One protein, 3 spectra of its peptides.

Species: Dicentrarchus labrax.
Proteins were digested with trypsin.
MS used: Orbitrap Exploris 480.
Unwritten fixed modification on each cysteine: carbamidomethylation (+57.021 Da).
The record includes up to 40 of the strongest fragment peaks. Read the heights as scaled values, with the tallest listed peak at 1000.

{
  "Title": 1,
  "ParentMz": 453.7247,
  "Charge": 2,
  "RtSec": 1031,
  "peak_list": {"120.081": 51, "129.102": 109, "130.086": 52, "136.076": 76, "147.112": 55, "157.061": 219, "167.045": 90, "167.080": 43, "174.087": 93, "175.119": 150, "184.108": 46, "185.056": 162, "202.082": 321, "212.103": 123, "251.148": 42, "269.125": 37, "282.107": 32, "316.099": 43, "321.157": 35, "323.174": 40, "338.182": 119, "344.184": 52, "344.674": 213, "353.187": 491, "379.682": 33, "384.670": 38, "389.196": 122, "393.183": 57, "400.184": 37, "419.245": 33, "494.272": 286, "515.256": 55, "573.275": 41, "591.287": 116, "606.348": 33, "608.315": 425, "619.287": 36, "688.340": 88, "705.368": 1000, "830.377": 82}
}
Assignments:
mz,ion
175.12,y(1)
338.18,y(2)
494.27,y(4)
608.32,y(5)
705.37,y(6)
353.19,y(6)²⁺
202.08,b(2)
321.16,y(2)-NH3
591.29,y(5)-NH3
688.34,y(6)-NH3
344.67,y(6)-NH3²⁺
185.06,b(2)-NH3
282.11,b(3)-NH3
174.09,a(2)
184.11,internal-NP-CO
212.10,internal-NP
269.13,internal-PNG
136.08,Imm-Y
Potential peptides:
1. SNPNGVYR (confidence 0.99)

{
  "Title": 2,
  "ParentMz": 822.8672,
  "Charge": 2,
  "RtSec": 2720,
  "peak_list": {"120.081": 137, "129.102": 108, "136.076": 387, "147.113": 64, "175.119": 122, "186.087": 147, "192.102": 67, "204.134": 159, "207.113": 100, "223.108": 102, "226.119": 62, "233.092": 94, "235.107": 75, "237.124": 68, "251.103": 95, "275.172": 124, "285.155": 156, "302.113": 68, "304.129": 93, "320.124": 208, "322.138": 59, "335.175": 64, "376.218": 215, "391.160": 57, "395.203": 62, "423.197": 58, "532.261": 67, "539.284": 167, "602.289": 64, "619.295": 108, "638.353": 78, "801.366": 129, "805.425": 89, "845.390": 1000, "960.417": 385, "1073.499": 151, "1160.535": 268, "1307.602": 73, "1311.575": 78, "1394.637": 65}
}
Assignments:
mz,ion
175.12,y(1)
395.20,y(3)
532.26,y(4)
619.30,y(5)
845.39,y(7)
423.20,y(7)²⁺
960.42,y(8)
1073.50,y(9)
1160.54,y(10)
1307.60,y(11)
1394.64,y(12)
251.10,b(2)
233.09,b(2)-H2O
320.12,b(3)-H2O
223.11,a(2)
207.11,internal-SF-CO
235.11,internal-SF
304.13,internal-SSF-H2O
322.14,internal-SSF
120.08,Imm-F
136.08,Imm-Y
Potential peptides:
1. YSSFSIDPESHGYR (confidence 0.99)

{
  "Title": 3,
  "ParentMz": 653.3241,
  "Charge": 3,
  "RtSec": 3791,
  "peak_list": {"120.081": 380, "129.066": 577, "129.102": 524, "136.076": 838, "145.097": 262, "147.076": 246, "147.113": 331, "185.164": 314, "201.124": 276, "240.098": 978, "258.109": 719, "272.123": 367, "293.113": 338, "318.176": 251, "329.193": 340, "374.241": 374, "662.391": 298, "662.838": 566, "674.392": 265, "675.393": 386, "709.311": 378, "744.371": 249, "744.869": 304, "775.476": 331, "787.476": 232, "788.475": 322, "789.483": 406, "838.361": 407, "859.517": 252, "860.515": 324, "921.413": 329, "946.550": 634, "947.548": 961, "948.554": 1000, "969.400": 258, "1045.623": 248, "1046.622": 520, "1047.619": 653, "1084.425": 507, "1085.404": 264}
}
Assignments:
mz,ion
147.11,y(1)
318.18,y(3)
709.31,y(6)
838.36,y(7)
969.40,y(8)
1084.43,y(9)
129.10,b(2)²⁺
662.39,b(5)
775.48,b(6)
120.08,Imm-F
136.08,Imm-Y
Potential peptides:
1. KKYELLVDMEDFEGNK (confidence 0.99)

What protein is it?
Fibrinogen C-terminal domain-containing protein (LOC127374614, A0A8C4DSV2).

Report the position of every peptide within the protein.
KKYELLVDMEDFEGNK (139-154), YSSFSIDPESHGYR (159-172), SNPNGVYR (225-232).

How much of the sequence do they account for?
The sequence coverage is 38 of 267 residues, equal to 14%.